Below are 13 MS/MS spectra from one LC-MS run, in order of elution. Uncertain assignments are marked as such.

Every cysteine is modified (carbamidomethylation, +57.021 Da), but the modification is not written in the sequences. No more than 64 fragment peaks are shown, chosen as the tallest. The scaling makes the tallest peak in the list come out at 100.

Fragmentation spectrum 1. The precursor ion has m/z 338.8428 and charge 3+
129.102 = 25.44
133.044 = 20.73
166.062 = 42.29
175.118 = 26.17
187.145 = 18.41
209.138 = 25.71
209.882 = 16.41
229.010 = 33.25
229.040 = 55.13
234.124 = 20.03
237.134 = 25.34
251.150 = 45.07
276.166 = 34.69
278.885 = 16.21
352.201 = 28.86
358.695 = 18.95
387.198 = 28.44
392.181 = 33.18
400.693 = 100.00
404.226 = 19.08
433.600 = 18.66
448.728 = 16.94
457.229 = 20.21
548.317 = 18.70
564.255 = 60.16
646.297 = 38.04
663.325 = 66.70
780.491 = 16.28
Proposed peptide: TIHVCQTR
Certainty: 99%
Monoisotopic mass: 1013.5076 Da | Cleavages seen: 7 of 7 | Taxon: Homo sapiens | Specificity: one end was not made by the enzyme | Residues whose order the peaks leave open: none
Fragment assignments:
| m/z | ion |
|---|---|
| 175.118 | y1+ |
| 276.166 | y2+ |
| 404.226 | y3+ |
| 564.255 | y4+ |
| 663.325 | y5+ |
| 400.693 | y6++ |
| 457.229 | y7++ |
| 352.201 | b3+ |
| 387.198 | y3-NH3+ |
| 646.297 | y5-NH3+ |
| 392.181 | y6-NH3++ |
| 448.728 | y7-NH3++ |
| 187.145 | a2+ |
| 209.138 | int. HV-CO |
| 237.134 | int. HV |
| 251.150 | int. IH |
| 133.044 | Imm-C(cam) |

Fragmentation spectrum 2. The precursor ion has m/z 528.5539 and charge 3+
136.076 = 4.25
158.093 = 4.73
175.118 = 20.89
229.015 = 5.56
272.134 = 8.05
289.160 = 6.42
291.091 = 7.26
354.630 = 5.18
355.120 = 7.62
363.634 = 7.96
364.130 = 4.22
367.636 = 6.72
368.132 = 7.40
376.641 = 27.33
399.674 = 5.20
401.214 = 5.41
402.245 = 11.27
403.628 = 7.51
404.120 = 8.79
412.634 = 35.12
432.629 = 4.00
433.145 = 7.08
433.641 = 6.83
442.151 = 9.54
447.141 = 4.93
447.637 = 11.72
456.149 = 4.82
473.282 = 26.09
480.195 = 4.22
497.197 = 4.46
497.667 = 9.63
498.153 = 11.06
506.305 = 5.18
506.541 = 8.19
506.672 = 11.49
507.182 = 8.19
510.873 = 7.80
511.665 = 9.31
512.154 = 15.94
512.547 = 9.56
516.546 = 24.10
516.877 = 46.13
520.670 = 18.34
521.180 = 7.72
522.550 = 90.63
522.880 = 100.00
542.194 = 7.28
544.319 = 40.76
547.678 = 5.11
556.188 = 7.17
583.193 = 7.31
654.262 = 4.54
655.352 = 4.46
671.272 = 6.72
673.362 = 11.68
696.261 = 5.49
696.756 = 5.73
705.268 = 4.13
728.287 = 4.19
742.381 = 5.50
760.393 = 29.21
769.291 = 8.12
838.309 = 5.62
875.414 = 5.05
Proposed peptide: none found

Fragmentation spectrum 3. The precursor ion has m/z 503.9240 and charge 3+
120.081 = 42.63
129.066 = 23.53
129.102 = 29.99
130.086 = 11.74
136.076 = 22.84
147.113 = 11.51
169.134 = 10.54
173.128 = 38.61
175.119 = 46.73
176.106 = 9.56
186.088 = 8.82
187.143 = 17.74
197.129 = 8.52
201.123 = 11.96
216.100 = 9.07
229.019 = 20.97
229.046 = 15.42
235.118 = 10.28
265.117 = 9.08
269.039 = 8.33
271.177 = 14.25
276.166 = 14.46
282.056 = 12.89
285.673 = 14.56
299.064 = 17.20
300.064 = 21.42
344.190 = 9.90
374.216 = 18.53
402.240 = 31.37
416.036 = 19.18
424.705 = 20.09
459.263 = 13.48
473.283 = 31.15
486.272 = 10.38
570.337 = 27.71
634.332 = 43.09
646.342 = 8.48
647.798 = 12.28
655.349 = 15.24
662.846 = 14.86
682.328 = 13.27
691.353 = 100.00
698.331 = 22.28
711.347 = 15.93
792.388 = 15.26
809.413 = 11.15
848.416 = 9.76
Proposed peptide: GAGGPSRPEMPVGAAR
Certainty: 90%
Monoisotopic mass: 1508.7518 Da | Cleavages seen: 7 of 15 | Taxon: Homo sapiens | Specificity: one end was not made by the enzyme | Residues whose order the peaks leave open: G1-A2, P5-M10, G13-A15
Fragment assignments:
| m/z | ion |
|---|---|
| 175.119 | y1+ |
| 374.216 | y4+ |
| 473.283 | y5+ |
| 570.337 | y6+ |
| 285.673 | y6++ |
| 634.332 | y12++ |
| 662.846 | y13++ |
| 691.353 | y14++ |
| 129.066 | b2+ |
| 186.088 | b3+ |
| 698.331 | int. PSRPEM |

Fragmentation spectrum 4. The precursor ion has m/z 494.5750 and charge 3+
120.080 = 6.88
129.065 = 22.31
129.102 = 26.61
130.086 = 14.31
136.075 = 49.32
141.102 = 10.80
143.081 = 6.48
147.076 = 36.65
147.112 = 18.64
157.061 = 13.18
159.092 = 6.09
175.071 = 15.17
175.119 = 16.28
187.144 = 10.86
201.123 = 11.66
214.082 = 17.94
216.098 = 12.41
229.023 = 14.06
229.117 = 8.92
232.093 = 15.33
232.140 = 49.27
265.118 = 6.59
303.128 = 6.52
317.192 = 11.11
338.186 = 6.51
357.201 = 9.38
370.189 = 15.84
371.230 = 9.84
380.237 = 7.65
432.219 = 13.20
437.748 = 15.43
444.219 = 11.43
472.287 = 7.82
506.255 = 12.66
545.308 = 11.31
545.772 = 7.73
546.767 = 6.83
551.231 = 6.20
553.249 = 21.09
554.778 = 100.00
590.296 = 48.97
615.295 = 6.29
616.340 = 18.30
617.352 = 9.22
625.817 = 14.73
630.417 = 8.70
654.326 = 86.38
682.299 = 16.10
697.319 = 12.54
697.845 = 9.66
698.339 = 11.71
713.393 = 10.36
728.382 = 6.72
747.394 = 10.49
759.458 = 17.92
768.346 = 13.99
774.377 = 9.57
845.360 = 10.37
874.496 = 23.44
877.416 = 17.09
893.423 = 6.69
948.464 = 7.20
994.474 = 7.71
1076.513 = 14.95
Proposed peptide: SSGAAPTYFRPN(+0.98)GR
Certainty: 99%
Monoisotopic mass: 1480.7059 Da | Cleavages seen: 10 of 13 | Taxon: Homo sapiens | Residues whose order the peaks leave open: T7-Y8, F9-R10, P11-N12
Fragment assignments:
| m/z | ion |
|---|---|
| 175.119 | y1+ |
| 232.140 | y2+ |
| 444.219 | y4+ |
| 747.394 | y6+ |
| 506.255 | y8++ |
| 554.778 | y9++ |
| 590.296 | y10++ |
| 625.817 | y11++ |
| 654.326 | y12++ |
| 697.845 | y13++ |
| 175.071 | b2+ |
| 232.093 | b3+ |
| 303.128 | b4+ |
| 893.423 | y7-NH3+ |
| 994.474 | y8-NH3+ |
| 545.772 | y9-H2O++ |
| 157.061 | b2-H2O+ |
| 214.082 | b3-H2O+ |
| 147.076 | a2+ |
| 129.065 | int. GA |
| 143.081 | int. AA |
| 216.098 | int. SGA |
| 265.118 | int. TY |
| 120.080 | Imm-F |
| 136.075 | Imm-Y |

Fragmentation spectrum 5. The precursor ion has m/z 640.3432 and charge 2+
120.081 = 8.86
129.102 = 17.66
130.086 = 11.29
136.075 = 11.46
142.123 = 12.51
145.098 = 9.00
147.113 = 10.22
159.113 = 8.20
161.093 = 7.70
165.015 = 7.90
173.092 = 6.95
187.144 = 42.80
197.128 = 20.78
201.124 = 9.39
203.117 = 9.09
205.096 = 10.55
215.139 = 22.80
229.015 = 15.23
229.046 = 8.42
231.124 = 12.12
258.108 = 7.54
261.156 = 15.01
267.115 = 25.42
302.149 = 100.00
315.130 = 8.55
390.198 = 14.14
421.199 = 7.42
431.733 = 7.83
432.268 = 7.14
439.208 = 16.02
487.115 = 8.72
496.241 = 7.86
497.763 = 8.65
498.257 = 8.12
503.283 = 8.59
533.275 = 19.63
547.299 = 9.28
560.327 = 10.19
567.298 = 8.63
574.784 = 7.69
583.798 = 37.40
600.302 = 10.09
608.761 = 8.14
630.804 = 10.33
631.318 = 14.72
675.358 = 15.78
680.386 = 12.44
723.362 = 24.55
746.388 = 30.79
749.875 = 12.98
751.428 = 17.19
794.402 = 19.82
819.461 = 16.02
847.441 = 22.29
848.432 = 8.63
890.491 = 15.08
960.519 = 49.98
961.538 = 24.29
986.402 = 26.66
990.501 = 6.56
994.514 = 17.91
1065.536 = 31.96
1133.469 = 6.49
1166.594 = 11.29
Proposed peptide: ITADQALKHPW
Certainty: 99%
Monoisotopic mass: 1278.6721 Da | Cleavages seen: 9 of 10 | Taxon: Homo sapiens | Specificity: one end was not made by the enzyme | Residues whose order the peaks leave open: D4-Q5
Fragment assignments:
| m/z | ion |
|---|---|
| 205.096 | y1+ |
| 302.149 | y2+ |
| 439.208 | y3+ |
| 567.298 | y4+ |
| 680.386 | y5+ |
| 751.428 | y6+ |
| 994.514 | y8+ |
| 497.763 | y8++ |
| 1065.536 | y9+ |
| 533.275 | y9++ |
| 1166.594 | y10+ |
| 583.798 | y10++ |
| 215.139 | b2+ |
| 600.302 | b6+ |
| 421.199 | y3-H2O+ |
| 431.733 | y7-NH3++ |
| 197.128 | b2-H2O+ |
| 960.519 | b9-H2O+ |
| 187.144 | a2+ |
| 145.098 | int. TA-CO |
| 173.092 | int. TA |
| 315.130 | int. ADQ |

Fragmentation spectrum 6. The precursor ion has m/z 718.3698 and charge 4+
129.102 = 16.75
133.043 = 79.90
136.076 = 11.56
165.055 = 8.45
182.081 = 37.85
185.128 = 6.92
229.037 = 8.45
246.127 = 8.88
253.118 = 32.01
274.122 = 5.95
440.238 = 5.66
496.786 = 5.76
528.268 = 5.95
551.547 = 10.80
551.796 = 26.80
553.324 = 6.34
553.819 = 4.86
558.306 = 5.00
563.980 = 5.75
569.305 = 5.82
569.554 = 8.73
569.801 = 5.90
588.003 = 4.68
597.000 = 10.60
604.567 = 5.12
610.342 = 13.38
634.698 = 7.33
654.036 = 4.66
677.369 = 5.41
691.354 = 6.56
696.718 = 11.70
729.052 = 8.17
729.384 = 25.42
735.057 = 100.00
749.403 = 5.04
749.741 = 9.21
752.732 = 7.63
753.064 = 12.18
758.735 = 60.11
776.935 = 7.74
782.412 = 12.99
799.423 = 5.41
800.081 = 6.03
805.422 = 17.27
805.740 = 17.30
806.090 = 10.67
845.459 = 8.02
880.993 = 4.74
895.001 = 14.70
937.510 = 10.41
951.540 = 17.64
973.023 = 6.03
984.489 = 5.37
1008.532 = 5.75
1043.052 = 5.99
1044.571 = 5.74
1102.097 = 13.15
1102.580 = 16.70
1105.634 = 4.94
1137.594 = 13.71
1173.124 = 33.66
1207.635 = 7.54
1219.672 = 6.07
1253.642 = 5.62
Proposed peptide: NSKPIHTTILNPHVHVIGEDAACIAY
Certainty: 99%
Monoisotopic mass: 2869.4545 Da | Cleavages seen: 15 of 25 | Specificity: one end was not made by the enzyme | Residues whose order the peaks leave open: N1-H6, P12-V14, G18-E19, C23-I24
Fragment assignments:
| m/z | ion |
|---|---|
| 182.081 | y1+ |
| 253.118 | y2+ |
| 677.369 | b6+ |
| 440.238 | b8++ |
| 496.786 | b9++ |
| 1105.634 | b10+ |
| 553.324 | b10++ |
| 1219.672 | b11+ |
| 610.342 | b11++ |
| 776.935 | b14++ |
| 845.459 | b15++ |
| 563.980 | b15+++ |
| 895.001 | b16++ |
| 597.000 | b16+++ |
| 951.540 | b17++ |
| 634.698 | b17+++ |
| 1044.571 | b19++ |
| 696.718 | b19+++ |
| 1102.097 | b20++ |
| 735.057 | b20+++ |
| 1137.594 | b21++ |
| 758.735 | b21+++ |
| 1173.124 | b22++ |
| 782.412 | b22+++ |
| 185.128 | int. IA |
| 246.127 | int. CI-CO |
| 274.122 | int. CI |
| 133.043 | Imm-C(cam) |
| 136.076 | Imm-Y |

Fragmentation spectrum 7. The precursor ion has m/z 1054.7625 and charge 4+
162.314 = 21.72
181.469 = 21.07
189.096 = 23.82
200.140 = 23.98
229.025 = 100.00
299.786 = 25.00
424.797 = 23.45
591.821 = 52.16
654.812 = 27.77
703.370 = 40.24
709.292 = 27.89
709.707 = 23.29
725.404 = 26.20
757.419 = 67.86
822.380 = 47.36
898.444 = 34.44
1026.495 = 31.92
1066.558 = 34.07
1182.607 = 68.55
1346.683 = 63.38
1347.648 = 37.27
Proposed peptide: N(+0.98)PGSTNHIPFLEESPCGSQISSEHSVIKPPLGDSPGSLSR
Certainty: 35%
Not ruled out: NPGSTN(+0.98)HIPFLEESPCGSQISSEHSVIKPPLGDSPGSLSR (confidence 20%)
The fragments leave the site open.
Fragment assignments (top candidate):
| m/z | ion |
|---|---|
| 703.370 | y7+ |
| 1182.607 | y12+ |
| 591.821 | y12++ |
| 1346.683 | y26++ |
| 709.292 | b7+ |
| 822.380 | b8+ |
| 654.812 | b12++ |

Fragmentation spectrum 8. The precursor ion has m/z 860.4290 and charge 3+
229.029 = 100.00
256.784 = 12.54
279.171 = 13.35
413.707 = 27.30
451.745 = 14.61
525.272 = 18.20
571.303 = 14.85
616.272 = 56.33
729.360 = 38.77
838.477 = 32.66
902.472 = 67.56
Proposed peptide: TYHDVIPISCLTEFPNVVQM(+15.99)AK isolated at M+1
Certainty: 50%
Not ruled out: TYHDVIPISCLTEFP(+15.99)NVVQMAK isolated at M+1 (confidence 5%)
The fragments leave the site open.
Fragment assignments (top candidate):
| m/z | ion |
|---|---|
| 902.472 | y8+ |
| 451.745 | y8++ |
| 525.272 | y9++ |
| 616.272 | b5+ |
| 729.360 | b6+ |
| 413.707 | b7++ |
| 838.477 | y8-CH4SO+ |

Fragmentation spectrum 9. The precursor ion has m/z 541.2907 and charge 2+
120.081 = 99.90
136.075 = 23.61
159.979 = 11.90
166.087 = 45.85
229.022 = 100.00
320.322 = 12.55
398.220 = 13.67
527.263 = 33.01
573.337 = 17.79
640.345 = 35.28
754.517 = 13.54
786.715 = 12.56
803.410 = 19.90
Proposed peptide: LFHEIYLF
Certainty: 99%
Monoisotopic mass: 1080.5644 Da | Cleavages seen: 5 of 7 | Taxon: Homo sapiens | Specificity: one end was not made by the enzyme | Residues whose order the peaks leave open: L1-H3
Fragment assignments:
| m/z | ion |
|---|---|
| 166.087 | y1+ |
| 398.220 | b3+ |
| 527.263 | b4+ |
| 640.345 | b5+ |
| 803.410 | b6+ |
| 120.081 | Imm-F |
| 136.075 | Imm-Y |

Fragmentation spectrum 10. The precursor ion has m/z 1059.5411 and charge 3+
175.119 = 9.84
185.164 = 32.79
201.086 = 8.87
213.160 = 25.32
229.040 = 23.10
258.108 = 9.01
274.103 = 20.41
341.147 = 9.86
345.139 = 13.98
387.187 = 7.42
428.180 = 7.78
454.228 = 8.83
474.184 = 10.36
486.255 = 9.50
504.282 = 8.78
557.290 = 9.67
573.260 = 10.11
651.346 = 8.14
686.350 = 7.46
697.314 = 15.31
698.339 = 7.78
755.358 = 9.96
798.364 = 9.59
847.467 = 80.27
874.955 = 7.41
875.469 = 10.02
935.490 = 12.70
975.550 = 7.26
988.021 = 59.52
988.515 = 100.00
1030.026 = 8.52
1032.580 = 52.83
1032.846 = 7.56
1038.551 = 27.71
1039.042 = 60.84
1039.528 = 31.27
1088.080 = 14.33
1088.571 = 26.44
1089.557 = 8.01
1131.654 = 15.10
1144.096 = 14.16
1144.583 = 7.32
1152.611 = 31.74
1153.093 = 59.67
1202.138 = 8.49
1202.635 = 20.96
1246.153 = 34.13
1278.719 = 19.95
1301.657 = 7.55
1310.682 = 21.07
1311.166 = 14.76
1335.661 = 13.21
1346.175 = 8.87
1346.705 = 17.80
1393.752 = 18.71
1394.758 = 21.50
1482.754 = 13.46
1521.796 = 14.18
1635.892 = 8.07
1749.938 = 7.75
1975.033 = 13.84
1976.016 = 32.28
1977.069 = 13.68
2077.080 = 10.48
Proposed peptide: IVSGEAESVEVTPEN(+0.98)LQDFVGKPVFTVER
Certainty: 80%
Not ruled out: IVSGEAESVEVTPENLQ(+0.98)DFVGKPVFTVER (confidence 10%)
The fragments leave the site open.
Taxon: Homo sapiens
Fragment assignments (top candidate):
| m/z | ion |
|---|---|
| 175.119 | y1+ |
| 504.282 | y4+ |
| 651.346 | y5+ |
| 847.467 | y7+ |
| 975.550 | y8+ |
| 1032.580 | y9+ |
| 1131.654 | y10+ |
| 1278.719 | y11+ |
| 1393.752 | y12+ |
| 1521.796 | y13+ |
| 1749.938 | y15+ |
| 875.469 | y15++ |
| 1976.016 | y17+ |
| 988.515 | y17++ |
| 2077.080 | y18+ |
| 1039.042 | y18++ |
| 1088.571 | y19++ |
| 1153.093 | y20++ |
| 1202.635 | y21++ |
| 1246.153 | y22++ |
| 1310.682 | y23++ |
| 1346.175 | y24++ |
| 1482.754 | y27++ |
| 213.160 | b2+ |
| 486.255 | b5+ |
| 557.290 | b6+ |
| 1030.026 | y18-H2O++ |
| 1144.096 | y20-H2O++ |
| 1144.583 | y20-NH3++ |
| 1301.657 | y23-H2O++ |
| 755.358 | b8-H2O+ |
| 185.164 | a2+ |
| 201.086 | int. EA |
| 258.108 | int. GEA |
| 274.103 | int. SGE |
| 345.139 | int. SGEA |
| 387.187 | int. AESV |
| 1394.758 | y12+ iso1 |

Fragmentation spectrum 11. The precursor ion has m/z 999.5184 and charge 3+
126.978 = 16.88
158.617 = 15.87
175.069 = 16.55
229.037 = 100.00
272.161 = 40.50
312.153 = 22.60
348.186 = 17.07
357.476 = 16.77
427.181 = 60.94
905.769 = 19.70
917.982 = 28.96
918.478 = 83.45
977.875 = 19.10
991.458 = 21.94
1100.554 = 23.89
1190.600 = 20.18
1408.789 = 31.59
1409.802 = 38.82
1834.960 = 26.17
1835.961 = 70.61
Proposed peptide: ATTESTSVTVAIPDVDPLVDSTVVHISNK isolated at M+1
Certainty: 60%
Fragment assignments:
| m/z | ion |
|---|---|
| 348.186 | y3+ |
| 1408.789 | y13+ |
| 1834.960 | y17+ |
| 917.982 | y17++ |
| 918.478 | y17++ iso1 |
| 1409.802 | y13+ iso1 |
| 1835.961 | y17+ iso1 |

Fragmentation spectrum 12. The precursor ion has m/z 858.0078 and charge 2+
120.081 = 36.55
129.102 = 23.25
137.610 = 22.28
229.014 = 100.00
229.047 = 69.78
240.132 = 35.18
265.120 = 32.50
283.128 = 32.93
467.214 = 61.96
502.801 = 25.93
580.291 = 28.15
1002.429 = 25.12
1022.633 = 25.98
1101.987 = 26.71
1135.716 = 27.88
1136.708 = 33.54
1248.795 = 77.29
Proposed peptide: KPVIPVLSSTILPSTY
Certainty: 85%
Monoisotopic mass: 1713.9917 Da | Cleavages seen: 4 of 15 | Taxon: Homo sapiens | Specificity: one end was not made by the enzyme | Residues whose order the peaks leave open: K1-T10, P13-S14, T15-Y16
Fragment assignments:
| m/z | ion |
|---|---|
| 283.128 | y2+ |
| 467.214 | y4+ |
| 580.291 | y5+ |
| 1022.633 | b10+ |
| 1135.716 | b11+ |
| 1248.795 | b12+ |
| 265.120 | y2-H2O+ |
| 502.801 | b10-H2O++ |

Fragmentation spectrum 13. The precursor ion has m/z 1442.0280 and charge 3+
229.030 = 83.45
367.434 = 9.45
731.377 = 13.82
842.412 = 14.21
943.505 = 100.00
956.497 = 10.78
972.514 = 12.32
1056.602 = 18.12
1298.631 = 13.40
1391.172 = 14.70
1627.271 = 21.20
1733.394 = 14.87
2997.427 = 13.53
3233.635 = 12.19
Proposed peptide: FNAGDLLQIVNQDDAN(+0.98)WWQACHVEGGSAGLIPSQLLEEK
Certainty: 20%
Not ruled out: FNAGDLLQIVNQDDANWWQ(+0.98)ACHVEGGSAGLIPSQLLEEK (confidence 20%); FNAGDLLQIVNQDDANWWQACHVEGGSAGLIPSQLLEEK isolated at M+1 (confidence 10%)
Fragment assignments (top candidate):
| m/z | ion |
|---|---|
| 943.505 | y8+ |
| 1056.602 | y9+ |
| 1391.172 | y25++ |
| 1627.271 | y29++ |
| 731.377 | b7+ |
| 972.514 | b9+ |
| 842.412 | b8-NH3+ |

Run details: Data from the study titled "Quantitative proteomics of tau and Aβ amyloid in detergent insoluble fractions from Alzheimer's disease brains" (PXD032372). Derived from Homo sapiens. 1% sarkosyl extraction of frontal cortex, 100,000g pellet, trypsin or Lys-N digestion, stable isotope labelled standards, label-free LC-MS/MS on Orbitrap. Sample conditions: material: frontal cortex; clinical group: Alzheimer's disease. For digestion, trypsin was used. Instrument: Orbitrap Eclipse, HCD.